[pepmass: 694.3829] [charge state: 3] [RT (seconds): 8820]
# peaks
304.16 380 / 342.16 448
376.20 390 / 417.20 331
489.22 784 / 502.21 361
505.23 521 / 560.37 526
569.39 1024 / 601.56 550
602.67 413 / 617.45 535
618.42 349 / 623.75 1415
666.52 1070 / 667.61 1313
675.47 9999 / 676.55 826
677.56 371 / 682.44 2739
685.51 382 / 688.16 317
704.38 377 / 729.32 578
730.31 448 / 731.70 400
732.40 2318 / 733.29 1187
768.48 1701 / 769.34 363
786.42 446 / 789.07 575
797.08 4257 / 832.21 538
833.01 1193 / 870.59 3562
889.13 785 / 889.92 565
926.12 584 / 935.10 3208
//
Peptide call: VLEFGWPDLHTPALEK(tmt)
Reliability: 99%
Mods: a TMT 6/10/11-plex tag on K16
Share of listed intensity explained: 66%
Backbone bonds with an ion: 8 of 15
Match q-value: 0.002
From protein: Tensin-1 (TNS1, Q9HBL0)
Position in protein: 199-214
Residues whose order the peaks leave open: V1-L2, G5-W6, P7-D8, L9-T11, P12-L14
Annotated peaks: b3 342.16; y1 376.20; b4 489.22; y2 505.23; y8++ 569.39; y14+++ 623.75; y10-H2O++ 666.52; y10++ 675.47; b6 or b13++ 732.40; y11++ or y5-H2O 768.48; y5 786.42; b14++ 789.07; y12++ 797.08; y13++ 870.59; y14++ 935.10

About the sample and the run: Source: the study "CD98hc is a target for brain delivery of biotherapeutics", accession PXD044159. Sample origin: Homo sapiens. enzyme=trypsin. Fragmentation: CID; instrument: Orbitrap Fusion. Fragments were measured at unit resolution, so match them within 0.5 m/z.